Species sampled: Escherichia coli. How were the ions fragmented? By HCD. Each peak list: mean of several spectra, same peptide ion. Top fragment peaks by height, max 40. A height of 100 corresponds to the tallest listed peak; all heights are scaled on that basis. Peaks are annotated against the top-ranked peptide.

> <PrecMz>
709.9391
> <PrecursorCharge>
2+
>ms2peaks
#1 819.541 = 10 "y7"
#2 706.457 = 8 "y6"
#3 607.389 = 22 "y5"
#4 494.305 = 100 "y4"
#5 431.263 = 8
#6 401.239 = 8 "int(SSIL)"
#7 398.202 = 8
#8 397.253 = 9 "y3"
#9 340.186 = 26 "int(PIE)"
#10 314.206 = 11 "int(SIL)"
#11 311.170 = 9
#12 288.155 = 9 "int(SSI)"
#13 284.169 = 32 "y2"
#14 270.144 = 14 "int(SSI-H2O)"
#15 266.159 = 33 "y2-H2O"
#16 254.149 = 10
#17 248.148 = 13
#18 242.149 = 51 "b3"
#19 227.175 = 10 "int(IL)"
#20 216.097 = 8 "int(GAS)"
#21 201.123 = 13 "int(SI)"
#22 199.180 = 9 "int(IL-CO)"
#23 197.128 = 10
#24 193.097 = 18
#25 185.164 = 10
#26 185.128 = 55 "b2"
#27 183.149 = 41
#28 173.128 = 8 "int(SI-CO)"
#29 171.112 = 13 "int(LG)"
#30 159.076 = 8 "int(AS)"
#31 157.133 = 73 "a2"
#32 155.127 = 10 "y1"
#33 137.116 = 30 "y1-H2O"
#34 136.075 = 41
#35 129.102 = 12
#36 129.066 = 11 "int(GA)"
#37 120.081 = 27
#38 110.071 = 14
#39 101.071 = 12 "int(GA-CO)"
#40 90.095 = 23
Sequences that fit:
- ALGASSILVLPIEK(+8.01) (0.99)
Modifications: a heavy SILAC label on K14; Molecular formula: C59[13C]6H115N13[15N]2O19; Taxon: Escherichia coli; Order not shown by the fragments: A1-L2, A4-I7